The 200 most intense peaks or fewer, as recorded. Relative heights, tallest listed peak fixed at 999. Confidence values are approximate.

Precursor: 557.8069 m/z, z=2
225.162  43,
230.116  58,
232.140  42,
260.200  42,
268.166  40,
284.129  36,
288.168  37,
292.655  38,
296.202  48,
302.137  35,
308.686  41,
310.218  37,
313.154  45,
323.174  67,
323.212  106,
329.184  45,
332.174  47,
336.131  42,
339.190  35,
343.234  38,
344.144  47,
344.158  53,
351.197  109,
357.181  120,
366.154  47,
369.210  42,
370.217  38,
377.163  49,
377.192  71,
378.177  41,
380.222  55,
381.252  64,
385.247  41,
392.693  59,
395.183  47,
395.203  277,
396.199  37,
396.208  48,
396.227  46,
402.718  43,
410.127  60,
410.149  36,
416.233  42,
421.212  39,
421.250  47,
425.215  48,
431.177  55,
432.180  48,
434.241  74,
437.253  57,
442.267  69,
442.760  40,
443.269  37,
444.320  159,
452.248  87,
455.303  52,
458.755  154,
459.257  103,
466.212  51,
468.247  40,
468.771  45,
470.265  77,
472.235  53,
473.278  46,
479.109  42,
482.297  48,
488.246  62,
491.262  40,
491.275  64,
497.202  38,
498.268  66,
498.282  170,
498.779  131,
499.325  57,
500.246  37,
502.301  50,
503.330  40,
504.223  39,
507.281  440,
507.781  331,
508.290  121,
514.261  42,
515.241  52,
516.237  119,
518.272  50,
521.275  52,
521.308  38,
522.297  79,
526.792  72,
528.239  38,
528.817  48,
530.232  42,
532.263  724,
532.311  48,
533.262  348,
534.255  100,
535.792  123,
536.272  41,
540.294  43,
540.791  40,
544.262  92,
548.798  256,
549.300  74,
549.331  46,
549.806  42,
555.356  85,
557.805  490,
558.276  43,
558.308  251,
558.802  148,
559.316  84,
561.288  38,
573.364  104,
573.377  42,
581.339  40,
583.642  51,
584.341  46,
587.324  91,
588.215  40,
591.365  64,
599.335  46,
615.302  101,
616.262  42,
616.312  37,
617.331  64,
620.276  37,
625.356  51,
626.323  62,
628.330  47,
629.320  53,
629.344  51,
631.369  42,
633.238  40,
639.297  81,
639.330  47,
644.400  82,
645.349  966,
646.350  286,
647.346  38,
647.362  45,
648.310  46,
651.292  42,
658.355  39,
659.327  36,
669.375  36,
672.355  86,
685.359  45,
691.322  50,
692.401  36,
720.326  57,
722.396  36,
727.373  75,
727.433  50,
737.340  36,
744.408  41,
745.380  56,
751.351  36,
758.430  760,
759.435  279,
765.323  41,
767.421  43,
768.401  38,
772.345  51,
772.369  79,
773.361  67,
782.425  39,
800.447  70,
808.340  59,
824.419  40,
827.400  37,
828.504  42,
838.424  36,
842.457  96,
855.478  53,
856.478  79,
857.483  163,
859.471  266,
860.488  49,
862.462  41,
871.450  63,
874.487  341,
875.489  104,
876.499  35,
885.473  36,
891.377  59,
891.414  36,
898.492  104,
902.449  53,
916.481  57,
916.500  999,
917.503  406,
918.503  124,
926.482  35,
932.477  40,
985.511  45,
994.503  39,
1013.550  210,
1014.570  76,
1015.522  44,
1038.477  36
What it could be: {"TPGTLLHYGR": "confident, 99%"}
Mass error: +5.5 ppm
Bonds covered: 8 of 9
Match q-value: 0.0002
Protein match: Synaptojanin-1 (SYNJ1, O43426)
Location: 842-851
Observed mass: 1113.599 Da
Termini: one end was not made by the enzyme
Order not shown by the fragments: G9-R10
Assigned peaks:
232.140,y2+
323.174,y5++
329.184,a4+
357.181,b4+
377.192,y3-H2O+
378.177,y3-NH3+
385.247,GTLL internal
395.203,y3+
396.208,y3+ isotope
442.267,a5+
443.269,a5+ isotope
452.248,b5-H2O+
458.755,y8++
459.257,y8++ isotope
470.265,b5+
482.297,PGTLL internal
498.268,y9-H2O++
507.281,y9++
507.781,y9++ isotope
515.241,y4-NH3+
532.263,y4+
533.262,y4+ isotope
548.798,precursor-H2O++
549.300,precursor-H2O++ isotope
549.806,precursor-H2O++ 2nd isotope
557.805,precursor++
558.308,precursor++ isotope
628.330,y5-NH3+
645.349,y5+
646.350,y5+ isotope
758.430,y6+
759.435,y6+ isotope
842.457,y7-NH3+
859.471,y7+
898.492,y8-H2O+
916.500,y8+
917.503,y8+ isotope
918.503,y8+ 2nd isotope
1013.550,y9+

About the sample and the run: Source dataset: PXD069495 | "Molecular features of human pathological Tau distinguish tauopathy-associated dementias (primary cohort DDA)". Organism(s): Homo sapiens. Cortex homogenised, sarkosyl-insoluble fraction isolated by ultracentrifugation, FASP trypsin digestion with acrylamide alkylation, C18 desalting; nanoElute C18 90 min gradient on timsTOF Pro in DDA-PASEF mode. Recorded for this sample: material: cerebral cortex; clinical group: chronic traumatic encephalopathy; extract: sarkosyl-insoluble fraction. Proteins were subjected to digestion with trypsin. Source instrument: timsTOF Pro.